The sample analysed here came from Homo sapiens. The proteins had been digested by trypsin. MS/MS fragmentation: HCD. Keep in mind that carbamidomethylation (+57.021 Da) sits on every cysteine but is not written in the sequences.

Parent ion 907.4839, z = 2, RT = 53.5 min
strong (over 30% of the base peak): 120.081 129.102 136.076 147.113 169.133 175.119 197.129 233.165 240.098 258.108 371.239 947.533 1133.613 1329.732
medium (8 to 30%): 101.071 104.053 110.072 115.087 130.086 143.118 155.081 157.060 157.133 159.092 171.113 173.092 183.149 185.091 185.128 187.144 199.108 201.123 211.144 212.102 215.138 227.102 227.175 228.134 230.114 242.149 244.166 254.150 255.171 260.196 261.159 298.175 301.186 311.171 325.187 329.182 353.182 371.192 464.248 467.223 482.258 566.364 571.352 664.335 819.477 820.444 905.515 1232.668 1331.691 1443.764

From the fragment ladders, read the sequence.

Precursor m/z 907.4839, charge 2+, neutral mass 1812.953 Da.

y series, C-terminal end first, starting from the mass of water plus a proton (19.018):
y1 175.119: +156.101 = R
y3 371.239: +196.120 = a gap that could be P + V
y5 571.352: +200.113 = a gap that could be L/I + S, or T + V
y7 819.477: +248.125 = a gap that could be F + T
y8 947.533: +128.056 = Q
y9 1133.613: +186.080 = W
y10 1232.668: +99.055 = V
y11 1329.732: +97.064 = P
y12 1443.764: +114.032 = N
Last y -> MH+ (whole peptide): 370.20 = an unresolved gap

Take a proton (1.007) as the start and read the b series from the N-terminus:
b1 157.060: +156.053 = N with the terminal +42.01
b2 258.108: +101.048 = T
b3 371.192: +113.084 = L/I

Putting the steps together: (+42.01)-NTLNPVWQ{248.125}{200.113}{196.120}R. This is not a full sequence. Read L as L or I.

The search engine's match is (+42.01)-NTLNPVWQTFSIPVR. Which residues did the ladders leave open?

- TF: calculated 248.116, observed 248.125
- SI: calculated 200.116, observed 200.113
- PV: calculated 196.121, observed 196.120
Total: 1812.952 Da calculated, 1812.953 Da from the precursor.

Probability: 0.99
Fragment ions: imm(Q) = 101.071, imm(F) = 120.081, b1 = 157.060, imm(W) = 159.092, PV-CO internal = 169.133, y1 = 175.119, IP-CO internal = 183.149, TL-CO internal = 187.144, PV internal = 197.129, SI internal = 201.123, IP internal = 211.144, NP internal = 212.102, TL internal = 215.138, LN internal = 228.134, a2 = 230.114, b2-H2O = 240.098, b2 = 258.108, SIP internal = 298.175, NPV internal = 311.171, LNP internal = 325.187, TLN internal = 329.182, b3-H2O = 353.182, b3 = 371.192, y3 = 371.239, b4-H2O = 467.223, y5 = 571.352, b6-NH3 = 664.335, y7 = 819.477, y14-H2O²⁺ = 820.444, y8 = 947.533, y9 = 1133.613, y10 = 1232.668, y11 = 1329.732, y12 = 1443.764